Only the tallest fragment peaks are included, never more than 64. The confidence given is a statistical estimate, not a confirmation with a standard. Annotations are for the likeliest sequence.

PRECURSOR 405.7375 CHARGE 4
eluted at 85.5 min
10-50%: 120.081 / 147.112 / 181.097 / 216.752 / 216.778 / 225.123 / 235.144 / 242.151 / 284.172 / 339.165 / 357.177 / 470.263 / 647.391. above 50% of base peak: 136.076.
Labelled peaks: {"147.112": "y(1)", "284.172": "y(2)", "242.151": "b(2)", "357.177": "b(3)", "470.263": "b(4)", "225.123": "b(2)-NH3", "339.165": "b(3)-H2O", "136.076": "immonium Y"}
Suggested sequence: QLDLLVYQILHHK
Est. probability: 99%
Chemical formula: C76H122N20O19
Monoisotopic mass: 1618.9195 Da
Matched intensity: 60%
Backbone bonds with an ion: 5 of 12
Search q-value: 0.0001
Protein's organism: Streptococcus mutans
Observed mass: 1618.921 Da

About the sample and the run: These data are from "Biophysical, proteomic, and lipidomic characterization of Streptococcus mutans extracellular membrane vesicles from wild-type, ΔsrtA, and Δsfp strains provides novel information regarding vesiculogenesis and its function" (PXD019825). This sample is of Streptococcus mutans serotype C origin. Recorded for this sample: material: cytoplasmic membrane; medium: Terleckyj defined medium; genotype: srtA deletion. Proteins were cut into peptides with trypsin. Note that the instrument was Q Exactive HF.